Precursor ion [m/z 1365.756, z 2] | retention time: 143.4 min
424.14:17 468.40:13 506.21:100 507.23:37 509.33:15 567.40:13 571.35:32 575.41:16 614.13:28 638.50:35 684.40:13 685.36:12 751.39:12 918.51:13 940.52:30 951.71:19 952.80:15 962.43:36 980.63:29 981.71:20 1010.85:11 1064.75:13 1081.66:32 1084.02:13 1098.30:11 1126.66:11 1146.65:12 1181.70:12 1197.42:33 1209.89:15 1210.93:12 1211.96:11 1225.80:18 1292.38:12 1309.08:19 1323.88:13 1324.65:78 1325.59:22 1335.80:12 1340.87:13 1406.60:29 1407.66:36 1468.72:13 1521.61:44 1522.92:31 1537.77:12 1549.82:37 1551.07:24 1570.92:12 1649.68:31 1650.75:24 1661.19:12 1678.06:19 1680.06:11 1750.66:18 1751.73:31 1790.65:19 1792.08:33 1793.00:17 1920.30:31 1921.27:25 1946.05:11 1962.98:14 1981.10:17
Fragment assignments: 1324.65 (b12+), 1521.61 (y12+), 1549.82 (b14+), 962.43 (b9-H2O+), 638.50 (b6+), 1081.66 (b10+), 571.35 (y4+), 1649.68 (y13+), 940.52 (y7+), 1406.60 (y11+), 980.63 (b9+), 1650.75 (y13+ M+1), 1325.59 (b12+ M+1), 981.71 (b9+ M+1), 1678.06 (b15+), 1750.66 (y14+), 424.14 (y3+), 1209.89 (b11+), 1962.98 (y16-NH3+), 1064.75 (b10-NH3+), 567.40 (b5+), 684.40 (y5+), 751.39 (b7+), 1181.70 (y9+), 1210.93 (b11+ M+1)
Matches: {"VLLQLALTQTKDPQQIQQIFNQY": 0.99}
Mods: none
Monoisotopic mass: 2729.4752 Da
Explained intensity: 45%
Bond coverage: 13 of 22
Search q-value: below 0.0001
Precursor neutral mass: 2729.497 Da
Stretches of unproven order: V1-L5, T8-Q9, P13-Q14, N21-Y23

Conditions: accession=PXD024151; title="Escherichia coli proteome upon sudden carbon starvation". The sample derives from Escherichia coli. The protease here was trypsin. These are CID spectra acquired on LTQ Orbitrap Elite. Fragment masses are of low resolution, good to about 0.5 m/z.